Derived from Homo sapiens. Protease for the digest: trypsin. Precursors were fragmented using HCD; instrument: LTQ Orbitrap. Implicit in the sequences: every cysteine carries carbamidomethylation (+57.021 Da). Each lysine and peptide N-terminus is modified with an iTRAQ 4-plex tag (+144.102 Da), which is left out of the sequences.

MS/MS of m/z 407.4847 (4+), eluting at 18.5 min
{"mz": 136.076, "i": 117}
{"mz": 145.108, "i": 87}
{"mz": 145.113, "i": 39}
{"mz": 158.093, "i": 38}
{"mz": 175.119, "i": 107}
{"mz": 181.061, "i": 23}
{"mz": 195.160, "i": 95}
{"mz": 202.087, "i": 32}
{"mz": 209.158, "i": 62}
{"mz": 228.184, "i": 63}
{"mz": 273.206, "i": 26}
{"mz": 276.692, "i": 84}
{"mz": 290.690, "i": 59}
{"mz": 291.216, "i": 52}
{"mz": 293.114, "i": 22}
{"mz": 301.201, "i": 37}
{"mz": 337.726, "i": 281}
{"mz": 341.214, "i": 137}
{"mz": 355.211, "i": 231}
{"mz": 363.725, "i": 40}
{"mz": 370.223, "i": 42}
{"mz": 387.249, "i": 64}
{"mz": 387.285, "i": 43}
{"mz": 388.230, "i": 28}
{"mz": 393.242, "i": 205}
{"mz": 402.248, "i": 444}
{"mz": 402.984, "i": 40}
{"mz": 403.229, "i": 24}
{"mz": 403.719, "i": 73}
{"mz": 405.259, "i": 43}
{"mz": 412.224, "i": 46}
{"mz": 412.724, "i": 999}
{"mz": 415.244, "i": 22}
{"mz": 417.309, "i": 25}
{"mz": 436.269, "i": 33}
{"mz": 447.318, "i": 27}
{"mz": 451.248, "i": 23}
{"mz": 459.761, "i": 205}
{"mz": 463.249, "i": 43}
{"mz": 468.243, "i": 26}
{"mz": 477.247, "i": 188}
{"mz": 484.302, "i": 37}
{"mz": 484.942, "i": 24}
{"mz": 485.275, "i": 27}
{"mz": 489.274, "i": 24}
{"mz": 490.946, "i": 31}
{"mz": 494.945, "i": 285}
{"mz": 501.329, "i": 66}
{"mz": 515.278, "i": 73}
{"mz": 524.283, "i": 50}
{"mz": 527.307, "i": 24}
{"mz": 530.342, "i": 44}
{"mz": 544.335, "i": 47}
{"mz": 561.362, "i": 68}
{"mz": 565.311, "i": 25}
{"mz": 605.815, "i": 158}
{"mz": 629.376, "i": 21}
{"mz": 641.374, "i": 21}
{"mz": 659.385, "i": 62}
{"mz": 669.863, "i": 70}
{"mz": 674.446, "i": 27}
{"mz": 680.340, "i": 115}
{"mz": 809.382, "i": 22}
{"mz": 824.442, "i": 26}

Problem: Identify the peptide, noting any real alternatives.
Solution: {"KYEDEINKR": "99%"}

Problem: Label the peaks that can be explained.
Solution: b4²⁺ at 412.724; y5²⁺ at 402.248; y4²⁺ at 337.726; b3²⁺ at 355.211; y5-H2O²⁺ at 393.242; y6²⁺ at 459.761; b5²⁺ at 477.247; y8²⁺ at 605.815; imm. Y at 136.076; y1 at 175.119; y7-H2O²⁺ at 515.278; b4-H2O²⁺ at 403.719; y3 at 561.362; internal NK at 387.249; b1²⁺ at 209.158; b2²⁺ at 290.690; y7²⁺ at 524.283; y3-NH3 at 544.335; p-H2O⁴⁺ at 402.984; y1-NH3 at 158.093; y4 at 674.446; b8³⁺ M+1 at 485.275; y2 at 447.318; b5-H2O²⁺ at 468.243; b4 at 824.442; b1 at 417.309; p-NH3⁴⁺ at 403.229; b8³⁺ at 484.942; y6-NH3²⁺ at 451.248; internal YE at 293.114; internal EINK at 629.376

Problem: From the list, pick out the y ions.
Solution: y1, y2, y3, y4, y5, y6, y7 and y8.

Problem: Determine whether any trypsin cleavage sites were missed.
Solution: 2, C-terminal to K1 and K8.

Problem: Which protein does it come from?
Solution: Keratin, type II cytoskeletal 5 (KRT5, P13647), residues 257 to 265 (other genes whose proteins hold it: 9).